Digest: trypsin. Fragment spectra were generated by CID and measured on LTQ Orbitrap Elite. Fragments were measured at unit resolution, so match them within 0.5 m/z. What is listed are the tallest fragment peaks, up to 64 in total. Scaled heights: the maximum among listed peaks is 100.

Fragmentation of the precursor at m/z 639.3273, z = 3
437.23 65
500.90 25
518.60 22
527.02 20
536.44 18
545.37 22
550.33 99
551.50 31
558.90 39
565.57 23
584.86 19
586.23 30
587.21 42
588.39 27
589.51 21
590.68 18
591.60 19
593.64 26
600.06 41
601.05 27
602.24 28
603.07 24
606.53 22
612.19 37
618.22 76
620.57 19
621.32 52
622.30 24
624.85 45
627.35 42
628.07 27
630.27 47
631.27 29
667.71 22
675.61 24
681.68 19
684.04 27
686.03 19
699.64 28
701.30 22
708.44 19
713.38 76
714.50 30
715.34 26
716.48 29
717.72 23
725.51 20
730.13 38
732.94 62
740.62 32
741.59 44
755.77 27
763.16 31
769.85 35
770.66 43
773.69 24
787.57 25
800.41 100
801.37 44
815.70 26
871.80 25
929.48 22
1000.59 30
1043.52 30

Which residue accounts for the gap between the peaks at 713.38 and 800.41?
Subtraction gives 87.03, which matches the residue mass of serine (S) (87.03).

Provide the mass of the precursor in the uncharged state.
1914.960 Da, where the mass equals 3 times (m/z − 1.00728).

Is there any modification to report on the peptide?
Yes. Mods: oxidation on M1.

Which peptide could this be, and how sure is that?
M[+15.9949]KKLNLENESYIFDR
Match confidence: 0.99

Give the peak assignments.
437.23 = y3, 550.33 = y4, 551.50 = y4 isotope, 558.90 = b9++, 587.21 = y9++, 602.24 = b10++, 684.04 = b11++, 713.38 = y5, 714.50 = y5 isotope, 716.48 = a6, 740.62 = b12++, 800.41 = y6, 801.37 = y6 isotope, 929.48 = y7, 1043.52 = y8

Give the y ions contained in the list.
y3, y4, y5, y6, y7, y8 and y9.

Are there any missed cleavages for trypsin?
2; cleavage was missed after K2 and K3.

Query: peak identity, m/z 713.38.
The ion y5 gives the peak at m/z 713.38; it corresponds to the last 5 residues (YIFDR), charge 1+.

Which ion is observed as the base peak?
The peak at m/z 800.41 is the ion y6, which here means the last 6 residues (SYIFDR), charge 1+.